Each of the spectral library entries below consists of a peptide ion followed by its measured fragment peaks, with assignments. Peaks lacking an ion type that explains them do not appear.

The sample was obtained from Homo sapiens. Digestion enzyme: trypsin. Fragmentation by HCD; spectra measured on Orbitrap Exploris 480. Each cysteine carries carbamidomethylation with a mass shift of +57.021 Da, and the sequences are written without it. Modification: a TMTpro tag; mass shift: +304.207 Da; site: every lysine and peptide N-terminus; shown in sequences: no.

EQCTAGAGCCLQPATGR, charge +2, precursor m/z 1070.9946
m/z 175.118 I 18 annotation y1;
m/z 232.140 I 12 annotation y2;
m/z 270.144 I 7 annotation int. PAT;
m/z 305.214 I 19 annotation cleaved tag;
m/z 333.187 I 7 annotation y3;
m/z 406.262 I 23 annotation a1;
m/z 434.256 I 58 annotation b1;
m/z 484.250 I 21 annotation y5-NH3;
m/z 501.277 I 100 annotation y5;
m/z 534.319 I 9 annotation a2;
m/z 562.314 I 28 annotation b2;
m/z 612.308 I 9 annotation y6-NH3;
m/z 629.337 I 15 annotation y6;
m/z 694.350 I 13 annotation a3;
m/z 722.343 I 24 annotation b3;
m/z 742.419 I 11 annotation y7;
m/z 795.395 I 10 annotation a4;
m/z 823.391 I 29 annotation b4;
m/z 866.433 I 8 annotation a5;
m/z 894.428 I 35 annotation b5;
m/z 902.450 I 15 annotation y8;
m/z 951.450 I 25 annotation b6;
m/z 994.492 I 7 annotation a7;
m/z 1022.489 I 34 annotation b7;
m/z 1061.985 I 26 annotation precursor-H2O 2+;
m/z 1079.510 I 11 annotation b8;
m/z 1119.502 I 37 annotation y10;
m/z 1190.538 I 19 annotation y11;
m/z 1211.547 I 6 annotation a9;
m/z 1239.539 I 10 annotation b9;
m/z 1247.560 I 53 annotation y12;
m/z 1318.596 I 41 annotation y13;
m/z 1399.574 I 14 annotation b10;
m/z 1419.647 I 35 annotation y14;
m/z 1512.651 I 17 annotation b11;
m/z 1579.674 I 31 annotation y15;
m/z 1640.715 I 30 annotation b12;
m/z 1690.706 I 9 annotation y16-NH3;
m/z 1707.733 I 36 annotation y16
How sure: 99%

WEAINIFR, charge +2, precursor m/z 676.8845
m/z 120.081 I 59 annotation F immonium;
m/z 158.092 I 16 annotation y1-NH3;
m/z 159.091 I 11 annotation W immonium;
m/z 175.119 I 100 annotation y1;
m/z 299.171 I 9 annotation int. AIN;
m/z 305.160 I 27 annotation y2-NH3;
m/z 305.214 I 33 annotation cleaved tag;
m/z 322.187 I 13 annotation y2;
m/z 435.270 I 9 annotation y3;
m/z 463.298 I 8 annotation a1;
m/z 491.292 I 24 annotation b1;
m/z 532.287 I 20 annotation y4-NH3;
m/z 549.313 I 12 annotation y4;
m/z 620.335 I 32 annotation b2;
m/z 662.398 I 10 annotation y5;
m/z 691.372 I 60 annotation b3;
m/z 733.434 I 60 annotation y6;
m/z 776.464 I 6 annotation a4;
m/z 804.457 I 35 annotation b4;
m/z 844.465 I 6 annotation y7-H2O;
m/z 862.476 I 26 annotation y7;
m/z 918.499 I 71 annotation b5;
m/z 1031.581 I 11 annotation b6
How sure: 99%

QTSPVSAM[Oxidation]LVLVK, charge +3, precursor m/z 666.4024
m/z 169.133 I 12 annotation int. PV-CO;
m/z 185.164 I 10 annotation int. LV-CO;
m/z 197.128 I 6 annotation int. PV;
m/z 213.159 I 7 annotation int. LV;
m/z 219.080 I 8 annotation int. AM[Oxidation];
m/z 233.131 I 8 annotation int. M[Oxidation]L-CO;
m/z 261.124 I 5 annotation int. M[Oxidation]L;
m/z 266.150 I 27 annotation int. SPV-H2O;
m/z 284.160 I 6 annotation int. SPV;
m/z 305.214 I 49 annotation cleaved tag;
m/z 306.112 I 13 annotation int. SAM[Oxidation];
m/z 433.273 I 10 annotation b1;
m/z 451.319 I 100 annotation y1;
m/z 502.232 I 6 annotation int. PVSAM[Oxidation];
m/z 534.319 I 5 annotation b2;
m/z 550.387 I 65 annotation y2;
m/z 603.341 I 19 annotation b3-H2O;
m/z 621.352 I 78 annotation b3;
m/z 663.471 I 63 annotation y3;
m/z 762.539 I 21 annotation y4;
m/z 789.480 I 9 annotation a5;
m/z 817.472 I 46 annotation b5;
m/z 875.625 I 6 annotation y5;
m/z 886.495 I 14 annotation b6-H2O;
m/z 904.503 I 15 annotation b6;
m/z 957.528 I 6 annotation b7-H2O;
m/z 975.543 I 21 annotation b7;
m/z 1122.577 I 15 annotation b8
How sure: 99%